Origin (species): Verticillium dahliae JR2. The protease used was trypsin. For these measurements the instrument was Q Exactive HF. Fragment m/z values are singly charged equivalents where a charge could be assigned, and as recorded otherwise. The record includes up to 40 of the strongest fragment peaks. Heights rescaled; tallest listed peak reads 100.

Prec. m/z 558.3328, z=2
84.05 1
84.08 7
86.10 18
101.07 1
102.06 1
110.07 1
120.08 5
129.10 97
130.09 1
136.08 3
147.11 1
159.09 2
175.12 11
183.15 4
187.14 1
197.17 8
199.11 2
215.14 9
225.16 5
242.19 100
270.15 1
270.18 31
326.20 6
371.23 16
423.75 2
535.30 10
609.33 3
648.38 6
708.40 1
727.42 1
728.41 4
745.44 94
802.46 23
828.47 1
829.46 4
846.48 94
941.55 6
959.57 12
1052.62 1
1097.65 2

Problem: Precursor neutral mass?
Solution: Computed: 1114.651 Da. Method: (m/z − 1.00728) × 2.

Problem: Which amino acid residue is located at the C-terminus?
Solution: That is arginine (R).

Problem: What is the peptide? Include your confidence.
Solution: [Carbamidomethyl]-VITPLGGFVR, probability 85%

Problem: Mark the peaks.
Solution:
ion	m/z
a2	242.19
a1	129.10
y7	745.44
y8	846.48
b2	270.18
immonium L/I	86.10
b3	371.23
y9	959.57
y1	175.12
y5	535.30
internal IT	215.14
y6	648.38
b9	941.55
immonium F	120.08
y8-NH3	829.46
y7-NH3	728.41
internal TP	199.11
y8++	423.75
y8-H2O	828.47
internal IT-CO	187.14